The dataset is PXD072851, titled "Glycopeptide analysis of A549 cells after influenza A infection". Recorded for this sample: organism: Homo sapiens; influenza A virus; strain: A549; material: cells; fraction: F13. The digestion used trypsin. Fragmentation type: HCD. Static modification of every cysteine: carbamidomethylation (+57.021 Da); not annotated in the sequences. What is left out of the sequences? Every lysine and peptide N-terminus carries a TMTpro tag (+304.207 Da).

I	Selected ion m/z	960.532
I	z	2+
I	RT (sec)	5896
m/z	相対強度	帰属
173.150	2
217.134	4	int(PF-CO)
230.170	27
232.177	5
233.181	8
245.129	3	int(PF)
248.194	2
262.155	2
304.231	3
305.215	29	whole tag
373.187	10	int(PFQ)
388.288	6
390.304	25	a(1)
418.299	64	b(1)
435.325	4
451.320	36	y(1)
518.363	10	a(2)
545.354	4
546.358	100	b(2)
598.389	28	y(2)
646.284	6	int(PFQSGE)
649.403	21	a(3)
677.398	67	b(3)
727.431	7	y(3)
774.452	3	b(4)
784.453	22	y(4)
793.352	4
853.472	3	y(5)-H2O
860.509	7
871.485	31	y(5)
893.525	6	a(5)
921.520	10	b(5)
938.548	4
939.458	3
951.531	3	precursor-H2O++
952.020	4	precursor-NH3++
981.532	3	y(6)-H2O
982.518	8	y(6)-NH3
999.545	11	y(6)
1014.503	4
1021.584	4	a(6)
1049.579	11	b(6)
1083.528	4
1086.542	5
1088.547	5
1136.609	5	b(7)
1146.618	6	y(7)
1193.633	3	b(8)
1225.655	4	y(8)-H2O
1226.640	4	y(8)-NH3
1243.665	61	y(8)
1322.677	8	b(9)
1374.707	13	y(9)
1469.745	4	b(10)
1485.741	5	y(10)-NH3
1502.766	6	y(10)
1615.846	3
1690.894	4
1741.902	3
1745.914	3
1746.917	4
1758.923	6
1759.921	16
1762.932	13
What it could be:
  LQMPFQSGEFK 99%
Molecular formula: C76[13C]14H140N16[15N]4O23S
Monoisotopic mass: 1919.0472 Da
Share of listed intensity explained: 81%
Protein: DNA-directed RNA polymerase, mitochondrial (POLRMT, O00411)
Protein's organism: Homo sapiens
Neutral mass: 1919.049 Da